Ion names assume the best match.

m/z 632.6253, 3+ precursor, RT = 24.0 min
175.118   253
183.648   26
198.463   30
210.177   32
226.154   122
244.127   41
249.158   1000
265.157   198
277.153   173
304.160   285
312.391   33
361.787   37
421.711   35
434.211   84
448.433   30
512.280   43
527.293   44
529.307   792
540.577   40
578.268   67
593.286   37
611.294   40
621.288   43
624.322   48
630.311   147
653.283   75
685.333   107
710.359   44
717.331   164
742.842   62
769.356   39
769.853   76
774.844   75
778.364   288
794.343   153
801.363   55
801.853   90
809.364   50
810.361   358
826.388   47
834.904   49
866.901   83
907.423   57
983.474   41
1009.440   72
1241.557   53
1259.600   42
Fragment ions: y1 at 175.118; y2 at 304.160; y4 at 529.307; y4^2 at 265.157; y7 at 794.343; y8 at 907.423; y11^2 at 653.283; y12^2 at 717.331; y13^2 at 774.844; y14^2 at 810.361; y14^3 at 540.577; y15^2 at 866.901; y15^3 at 578.268; b2 at 277.153; b7^2 at 421.711; y4-NH3 at 512.280; y11-CH4SO at 1241.557; y11-CH4SO^2 at 621.288; y12-CH4SO^2 at 685.333; y13-CH4SO^2 at 742.842; y14-CH4SO^2 at 778.364; y14-H2O^2 at 801.363; y14-NH3^2 at 801.853; y15-CH4SO^2 at 834.904; b6-H2O at 710.359; a2 at 249.158; p-CH4SO^3 at 611.294; PK internal at 226.154; DK internal at 244.127
Peptide: YIADKHNM[Oxidation]LGGC[Trioxidation]PKER (confidence 0.85)
Elemental formula: C78H126N24O27S2
Monoisotopic mass: 1894.8666 Da
Explained intensity: 84%
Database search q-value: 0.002
Protein match: Glutathione S-transferase class-mu 26 kDa isozyme (P08515)
Location: 74-89
Taxon: Schistosoma japonicum
Observed mass: 1894.854 Da
Stretches of unproven order: H6-N7, G10-C12, P13-K14

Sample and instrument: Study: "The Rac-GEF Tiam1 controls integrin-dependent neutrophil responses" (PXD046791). Sampled organism(s): Mus musculus. The sample: material: neutrophils; treatment: fMLP; bait GST-Rac1-G15A; extract: GST-Rac1-G15A pull-down, high-pH reversed-phase fractions. Proteolysis was carried out with trypsin. Precursors were fragmented using HCD; instrument: Orbitrap Fusion Lumos.